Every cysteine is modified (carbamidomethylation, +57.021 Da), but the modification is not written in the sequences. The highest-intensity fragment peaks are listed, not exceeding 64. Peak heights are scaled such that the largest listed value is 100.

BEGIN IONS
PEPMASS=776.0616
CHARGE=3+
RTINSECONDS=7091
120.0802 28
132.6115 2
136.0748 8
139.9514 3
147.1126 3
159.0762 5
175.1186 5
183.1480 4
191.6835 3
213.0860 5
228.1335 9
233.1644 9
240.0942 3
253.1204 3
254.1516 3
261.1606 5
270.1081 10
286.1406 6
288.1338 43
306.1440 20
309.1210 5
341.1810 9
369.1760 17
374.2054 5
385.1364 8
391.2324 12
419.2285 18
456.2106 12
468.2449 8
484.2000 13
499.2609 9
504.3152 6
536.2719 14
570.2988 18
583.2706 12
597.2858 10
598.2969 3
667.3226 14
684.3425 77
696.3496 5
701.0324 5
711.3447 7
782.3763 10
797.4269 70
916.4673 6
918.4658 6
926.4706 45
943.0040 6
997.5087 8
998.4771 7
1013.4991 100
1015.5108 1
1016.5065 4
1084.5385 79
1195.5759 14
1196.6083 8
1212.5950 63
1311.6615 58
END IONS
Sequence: GTFIIDPDGVVQASEINAD(-h2o)GIGR
How sure: fairly high, 85%
Also possible: something unlisted (very low, 15%)
PTMs: dehydration on D19; Formula: C101H160N28O35; Calculated monoisotopic mass: 2325.1601 Da; Precursor mass error: +1.2 ppm; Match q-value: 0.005; Organism: Staphylococcus aureus; Neutral mass: 2325.163 Da; Residues whose order the peaks leave open: G1-T2, I5-V10, D19-G22
Fragment annotation:
m/z 120.0802: Imm-F
m/z 159.0762: b2+
m/z 175.1186: y1+
m/z 213.0860: DP internal
m/z 228.1335: VQ internal
m/z 233.1644: FI-CO internal
m/z 261.1606: FI internal
m/z 270.1081: PDG internal
m/z 288.1338: b3-H2O+
m/z 306.1440: b3+
m/z 369.1760: PDGV internal
m/z 385.1364: DPDG internal
m/z 391.2324: a4+
m/z 419.2285: b4+
m/z 468.2449: PDGVV internal
m/z 499.2609: y5+
m/z 570.2988: y6+
m/z 684.3425: y7+
m/z 797.4269: y8+
m/z 926.4706: y9+
m/z 1013.4991: y10+
m/z 1015.5108: b10+
m/z 1084.5385: y11+
m/z 1195.5759: y12-NH3+
m/z 1212.5950: y12+
m/z 1311.6615: y13+

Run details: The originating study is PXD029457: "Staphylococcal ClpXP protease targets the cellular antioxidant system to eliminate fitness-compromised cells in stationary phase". Organism of origin: Staphylococcus aureus. The protease used was trypsin. Recorded on Orbitrap Fusion Lumos.